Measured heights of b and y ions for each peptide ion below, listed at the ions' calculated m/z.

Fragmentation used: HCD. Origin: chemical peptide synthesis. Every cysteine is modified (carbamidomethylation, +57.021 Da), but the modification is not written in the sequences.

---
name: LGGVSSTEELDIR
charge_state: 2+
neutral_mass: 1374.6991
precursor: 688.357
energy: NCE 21
mzs: [175.119,228.134,288.203,327.203,403.230,414.235,603.304,631.815,645.357,774.399,875.447,962.479,1049.511,1088.511]
intensities: [67,200,466,466,133,133,133,133,133,200,266,333,999,200]
ion: ["y_1+","b_3+","y_2+","b_4+","y_3+","b_5+","y_11++","y_12++","y_5+","y_6+","y_7+","y_8+","y_9+","b_11+"]

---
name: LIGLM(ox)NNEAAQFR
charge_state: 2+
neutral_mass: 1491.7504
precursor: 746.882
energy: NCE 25
mzs: [175.119,227.175,284.197,322.187,397.281,450.246,521.283,544.316,548.746,592.320,605.288,633.798,658.359,690.340,721.363,772.402,835.406,901.445,949.449,972.482,1043.519,1096.484,1171.578,1209.568,1266.590,1318.646]
intensities: [190,380,410,400,160,350,390,150,340,500,250,999,40,519,330,40,250,80,729,70,70,669,60,70,749,20]
ion: ["y_1+","b_2+","b_3+","y_2+","b_4+","y_3+","y_4+","b_5+","y_9++","y_5+","y_10++","y_11++","b_6+","y_12++","y_6+","b_7+","y_7+","b_8+","y_8+","b_9+","b_10+","y_9+","b_11+","y_10+","y_11+","b_12+"]

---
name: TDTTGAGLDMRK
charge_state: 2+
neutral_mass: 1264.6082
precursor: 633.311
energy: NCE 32
mzs: [147.113,217.082,303.214,318.130,360.197,395.716,424.226,434.254,474.750,476.199,525.274,547.236,549.281,582.788,662.365,719.387,790.424,847.445,948.493,1049.541,1164.568]
intensities: [50,569,40,160,40,60,130,500,190,40,400,30,190,120,100,699,340,999,490,250,40]
ion: ["y_1+","b_2+","y_2+","b_3+","y_6++","y_7++","y_8++","y_3+","y_9++","b_5+","y_10++","b_6+","y_4+","y_11++","y_5+","y_6+","y_7+","y_8+","y_9+","y_10+","y_11+"]

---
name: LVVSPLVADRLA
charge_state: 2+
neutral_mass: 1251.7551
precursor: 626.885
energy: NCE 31
mzs: [213.160,312.228,359.240,379.232,399.260,427.758,471.274,474.267,496.313,520.809,545.304,609.397,644.373,757.457,854.509,941.541,1040.610,1139.678]
intensities: [999,230,90,20,140,669,160,70,30,10,270,20,250,100,989,649,639,20]
ion: ["b_2+","b_3+","y_3+","y_7++","b_4+","y_8++","y_9++","y_4+","b_5+","y_10++","y_5+","b_6+","y_6+","y_7+","y_8+","y_9+","y_10+","y_11+"]

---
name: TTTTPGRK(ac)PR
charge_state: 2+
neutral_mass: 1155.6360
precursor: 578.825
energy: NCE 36
mzs: [175.119,203.103,272.172,304.150,376.730,427.254,442.277,477.778,528.301,715.373,752.453,853.500,885.479,954.548]
intensities: [110,999,470,70,639,280,310,370,390,90,619,110,130,110]
ion: ["y_1+","b_2+","y_2+","b_3+","y_6++","y_7++","y_3+","y_8++","y_9++","b_7+","y_6+","y_7+","b_8+","y_8+"]

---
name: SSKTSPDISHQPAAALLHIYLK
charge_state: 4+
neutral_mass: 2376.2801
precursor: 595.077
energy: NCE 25
mzs: [147.113,337.205,492.289,558.995,584.783,605.371,614.655,629.688,658.698,673.403,692.381,703.326,704.347,706.704,739.865,796.407,852.949]
intensities: [200,200,200,599,999,799,200,400,400,400,599,200,200,400,400,599,200]
ion: ["y_1+","y_5++","y_13+++","y_15+++","b_11++","y_11++","b_18+++","y_17+++","y_18+++","y_5+","y_19+++","b_7+","b_14++","b_20+++","b_15++","b_16++","b_17++"]

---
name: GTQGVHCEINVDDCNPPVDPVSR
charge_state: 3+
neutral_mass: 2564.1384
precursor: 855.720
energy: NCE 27
mzs: [175.119,262.151,385.214,433.740,458.272,490.762,548.746,570.777,573.299,580.284,598.280,655.793,672.367,713.307,740.314,769.420,793.322,850.344,866.473,869.357,898.870,980.516,982.441,1096.484,1140.547,1195.552,1255.574,1310.579,1370.600,1425.606,1585.637,1699.680]
intensities: [20,30,60,999,390,30,70,20,120,30,60,30,20,60,20,380,40,70,759,50,20,90,120,90,20,90,20,40,30,50,20,100]
ion: ["y_1+","y_2+","y_7++","y_8++","y_4+","y_9++","b_10++","y_10++","y_5+","b_6+","b_11++","b_12++","y_6+","b_13++","b_7+","y_7+","b_14++","b_15++","y_8+","b_8+","b_16++","y_9+","b_9+","b_10+","y_10+","b_11+","y_11+","b_12+","y_12+","b_13+","b_14+","b_15+"]